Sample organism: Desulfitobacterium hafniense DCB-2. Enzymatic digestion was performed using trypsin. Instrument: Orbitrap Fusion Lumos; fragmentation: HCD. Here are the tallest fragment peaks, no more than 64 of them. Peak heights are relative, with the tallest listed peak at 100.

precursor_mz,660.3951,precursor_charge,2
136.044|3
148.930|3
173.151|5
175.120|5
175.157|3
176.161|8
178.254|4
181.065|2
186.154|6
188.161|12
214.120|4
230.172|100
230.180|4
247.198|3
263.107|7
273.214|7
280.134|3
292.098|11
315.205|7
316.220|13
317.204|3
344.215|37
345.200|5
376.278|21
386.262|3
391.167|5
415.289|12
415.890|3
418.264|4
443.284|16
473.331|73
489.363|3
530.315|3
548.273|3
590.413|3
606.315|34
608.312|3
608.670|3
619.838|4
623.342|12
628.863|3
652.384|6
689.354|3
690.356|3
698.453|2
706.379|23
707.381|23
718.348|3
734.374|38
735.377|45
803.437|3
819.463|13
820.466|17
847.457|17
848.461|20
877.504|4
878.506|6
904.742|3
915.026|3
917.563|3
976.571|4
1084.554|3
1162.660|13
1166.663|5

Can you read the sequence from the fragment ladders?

Neutral precursor mass: 1318.776 Da, from m/z 660.3951 at charge 2+.

From a start of water plus a proton (19.018), the y ions read from the C-terminal end:
y1 376.278: +357.260 = K(+229.16)
y2 473.331: +97.053 = P
y(n) 877.504: +404.173 = an unassigned stretch
y(n) 976.571: +99.067 = V
End of the y ladder to MH+: 343.21 = N with the terminal +229.16

b ladder, starting at 1.007 for a proton, read from the N-terminus:
b1 344.215: +343.208 = N with the terminal +229.16
b2 443.284: +99.069 = V
b3 606.315: +163.031 = M(+31.99)
b4 734.374: +128.059 = Q
b5 847.457: +113.083 = L/I
Between the last b ion and the whole peptide (MH+ - H2O): 454.32 = a mass that would fit K(+229.16) + P

The matched peptide reads [TMT6plex]-NVM[Dioxidation]QIPK[TMT6plex] and has a calculated mass of 1318.768 Da. Telling L from I takes more than these masses.

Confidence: 0.90
Ion assignments:
* 230.17 = cleaved tag
* 473.33 = y2
* 734.37 = b4
* 344.22 = b1
* 606.32 = b3
* 706.38 = a4
* 376.28 = y1
* 847.46 = b5
* 443.28 = b2
* 819.46 = a5
* 316.22 = a1
* 415.29 = a2
* 391.17 = int. VM[Dioxidation]Q
* 976.57 = y6
* 877.50 = y5